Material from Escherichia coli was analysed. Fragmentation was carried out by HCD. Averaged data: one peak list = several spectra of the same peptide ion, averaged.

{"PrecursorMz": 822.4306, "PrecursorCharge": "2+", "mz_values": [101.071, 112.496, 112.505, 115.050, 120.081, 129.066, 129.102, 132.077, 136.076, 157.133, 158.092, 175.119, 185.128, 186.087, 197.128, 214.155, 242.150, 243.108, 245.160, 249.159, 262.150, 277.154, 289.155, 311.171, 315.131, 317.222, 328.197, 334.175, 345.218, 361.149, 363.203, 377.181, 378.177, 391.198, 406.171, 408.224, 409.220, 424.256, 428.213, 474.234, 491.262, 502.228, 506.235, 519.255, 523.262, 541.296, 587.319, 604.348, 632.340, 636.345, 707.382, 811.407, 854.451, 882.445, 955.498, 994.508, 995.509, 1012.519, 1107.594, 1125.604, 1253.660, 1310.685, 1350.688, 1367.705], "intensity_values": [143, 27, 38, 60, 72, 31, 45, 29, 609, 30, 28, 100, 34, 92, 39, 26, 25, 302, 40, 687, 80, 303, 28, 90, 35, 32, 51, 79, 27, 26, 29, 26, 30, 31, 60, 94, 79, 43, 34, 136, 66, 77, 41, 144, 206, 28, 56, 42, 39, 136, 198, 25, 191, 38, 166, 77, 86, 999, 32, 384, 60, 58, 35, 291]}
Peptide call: YLGGQIGTFAINFSR
Probability correct: 0.99
Other contenders: none in contention
Elemental formula: C76H114N20O21
Share of listed intensity explained: 85%
Interpreted peaks:
175.119  y1
262.150  y2
409.220  y3
523.262  y4
636.345  y5
707.382  y6
854.451  y7
955.498  y8
1012.519  y9
1125.604  y10
1253.660  y11
1310.685  y12
1367.705  y13
277.154  b2
334.175  b3
391.198  b4
519.255  b5
632.340  b6
158.092  y1-NH3
506.235  y4-NH3
994.508  y9-H2O
1107.594  y10-H2O
1350.688  y13-NH3
502.228  b5-NH3
249.159  a2
363.203  a4
491.262  a5
604.348  a6
115.050  int(GG)
157.133  int(AI-CO)
185.128  int(AI)
186.087  int(GQ)
214.155  int(QI-CO)
242.150  int(QI)
243.108  int(GGQ)
377.181  int(GTFA)
101.071  imm(Q)
120.081  imm(F)
136.076  imm(Y)
995.509  y9-H2O iso1